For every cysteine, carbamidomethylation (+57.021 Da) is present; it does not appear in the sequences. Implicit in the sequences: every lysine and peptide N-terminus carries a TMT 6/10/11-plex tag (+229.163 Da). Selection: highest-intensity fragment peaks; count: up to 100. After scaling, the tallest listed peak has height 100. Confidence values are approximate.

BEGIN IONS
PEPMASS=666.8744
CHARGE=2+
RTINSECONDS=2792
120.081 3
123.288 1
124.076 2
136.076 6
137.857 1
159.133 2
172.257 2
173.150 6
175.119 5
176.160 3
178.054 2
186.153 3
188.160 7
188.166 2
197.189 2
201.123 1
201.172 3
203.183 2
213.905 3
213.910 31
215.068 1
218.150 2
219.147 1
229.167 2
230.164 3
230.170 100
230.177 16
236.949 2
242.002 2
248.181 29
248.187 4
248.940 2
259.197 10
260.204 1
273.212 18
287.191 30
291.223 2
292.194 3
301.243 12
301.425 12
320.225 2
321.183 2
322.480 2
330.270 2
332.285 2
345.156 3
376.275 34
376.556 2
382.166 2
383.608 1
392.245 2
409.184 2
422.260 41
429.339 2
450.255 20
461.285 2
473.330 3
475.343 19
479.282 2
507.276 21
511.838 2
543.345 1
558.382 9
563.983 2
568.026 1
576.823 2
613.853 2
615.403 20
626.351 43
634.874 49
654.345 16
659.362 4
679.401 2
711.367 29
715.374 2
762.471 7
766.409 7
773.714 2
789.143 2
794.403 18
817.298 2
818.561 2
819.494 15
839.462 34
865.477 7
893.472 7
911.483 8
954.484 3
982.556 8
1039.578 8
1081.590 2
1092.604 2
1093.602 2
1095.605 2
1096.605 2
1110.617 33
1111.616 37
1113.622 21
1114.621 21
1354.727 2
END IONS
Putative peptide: GYGFGM[Oxidation]VK
Probability: 0.99
Competing matches: none found
Mods: oxidation on M6
Precursor error: +2.2 ppm
Explained intensity: 54%
Backbone bonds with an ion: 7 of 7
Precursor neutral mass: 1331.734 Da
Annotation: imm(F) = 120.08 | imm(Y) = 136.08 | whole tag = 230.17 | a1 = 259.20 | b1 = 287.19 | y1 = 376.28 | a2 = 422.26 | b2 = 450.26 | y2 = 475.34 | a3 = 479.28 | b3 = 507.28 | y3-CH4SO = 558.38 | y4-CH4SO = 615.40 | a4 = 626.35 | parent-CH4SO++ = 634.87 | b4 = 654.35 | y4 = 679.40 | b5 = 711.37 | y5-CH4SO = 762.47 | b6-CH4SO = 794.40 | y6-CH4SO = 819.49 | b7-CH4SO = 893.47 | y7-CH4SO = 982.56

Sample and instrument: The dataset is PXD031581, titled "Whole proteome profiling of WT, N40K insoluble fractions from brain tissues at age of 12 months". Sample: Mus musculus. The sample: run type: fraction series; material: hippocampus; time: 12 months of age; extract: RIPA-insoluble fraction (8 M urea, 2% SDS); tmt mix: wild type and N40K transgenic; fraction: 30. The proteins underwent trypsin digestion. Fragmentation was carried out by HCD, with Q Exactive HF as the instrument.